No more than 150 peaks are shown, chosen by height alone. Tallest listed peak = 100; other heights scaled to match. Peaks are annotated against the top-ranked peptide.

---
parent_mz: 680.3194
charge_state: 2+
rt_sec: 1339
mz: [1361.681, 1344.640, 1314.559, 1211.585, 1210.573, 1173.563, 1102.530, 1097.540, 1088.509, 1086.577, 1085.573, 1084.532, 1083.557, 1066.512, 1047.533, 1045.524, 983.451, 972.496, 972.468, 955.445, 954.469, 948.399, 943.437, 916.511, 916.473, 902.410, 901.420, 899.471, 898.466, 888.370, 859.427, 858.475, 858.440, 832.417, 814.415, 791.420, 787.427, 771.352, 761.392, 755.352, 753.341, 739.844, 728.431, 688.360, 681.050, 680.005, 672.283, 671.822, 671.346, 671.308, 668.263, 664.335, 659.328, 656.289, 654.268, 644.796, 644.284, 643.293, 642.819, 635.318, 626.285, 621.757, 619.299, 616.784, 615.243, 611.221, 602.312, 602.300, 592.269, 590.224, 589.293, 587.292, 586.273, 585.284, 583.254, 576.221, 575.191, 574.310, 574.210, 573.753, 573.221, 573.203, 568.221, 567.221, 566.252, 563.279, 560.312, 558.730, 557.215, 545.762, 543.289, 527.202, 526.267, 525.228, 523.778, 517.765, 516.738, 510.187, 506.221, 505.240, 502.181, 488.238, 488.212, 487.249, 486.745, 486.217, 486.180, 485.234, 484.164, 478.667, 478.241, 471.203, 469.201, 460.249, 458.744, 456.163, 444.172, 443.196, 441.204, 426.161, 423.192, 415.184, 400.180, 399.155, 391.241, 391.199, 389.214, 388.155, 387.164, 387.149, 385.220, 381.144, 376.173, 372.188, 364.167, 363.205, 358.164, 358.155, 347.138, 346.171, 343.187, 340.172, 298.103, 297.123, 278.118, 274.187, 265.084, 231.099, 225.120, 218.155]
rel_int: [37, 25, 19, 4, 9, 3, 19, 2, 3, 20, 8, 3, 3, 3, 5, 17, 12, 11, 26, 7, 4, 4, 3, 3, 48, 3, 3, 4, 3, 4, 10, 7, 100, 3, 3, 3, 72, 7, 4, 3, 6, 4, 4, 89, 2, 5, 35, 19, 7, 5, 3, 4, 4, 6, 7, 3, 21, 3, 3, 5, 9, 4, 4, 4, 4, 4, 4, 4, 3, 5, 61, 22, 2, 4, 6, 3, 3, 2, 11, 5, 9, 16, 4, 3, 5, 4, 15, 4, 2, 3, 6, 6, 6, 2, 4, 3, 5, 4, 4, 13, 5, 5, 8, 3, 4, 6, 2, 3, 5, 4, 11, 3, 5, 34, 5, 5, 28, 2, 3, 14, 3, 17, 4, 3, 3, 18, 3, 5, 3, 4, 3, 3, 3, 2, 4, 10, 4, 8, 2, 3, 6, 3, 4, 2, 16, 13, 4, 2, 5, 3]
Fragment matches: 274.187 -> y2; 389.214 -> y3; 460.249 -> y4; 589.293 -> y5; 688.360 -> y6; 787.427 -> y7; 916.473 -> y8; 458.744 -> y8^2+; 1045.524 -> y9; 1102.530 -> y10; 1173.563 -> y11; 587.292 -> y11^2+; 644.796 -> y12^2+; 444.172 -> b5; 573.221 -> b6; 672.283 -> b7; 771.352 -> b8; 372.188 -> y3-NH3; 671.346 -> y6-NH3; 385.220 -> y7-H2O^2+; 898.466 -> y8-H2O; 1084.532 -> y10-H2O; 297.123 -> b4-H2O; 426.161 -> b5-H2O; 654.268 -> b7-H2O; 753.341 -> b8-H2O; 644.284 -> a7; 671.308 -> precursor-H2O^2+; 387.149 -> int. AGEE; 415.184 -> int. GEEV
Interpretation: ADAGEEVVEADVR
Chance of being right: 99%
Modified residues: none; Error: -5.2 ppm; Matched intensity: 41%; Cleavages seen: 11 of 12; Protein: PhoH-like protein (phoH, A0A0H3C556); Protein's organism: Caulobacter vibrioides; Stretches of unproven order: V12-R13

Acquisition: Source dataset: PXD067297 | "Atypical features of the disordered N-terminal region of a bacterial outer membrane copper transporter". Sample source (organism): Caulobacter vibrioides NA1000. The sample: strain: NA1000; medium: PYE. The peptides result from digestion with trypsin. The mass spectrometer used for acquisition was timsTOF Pro.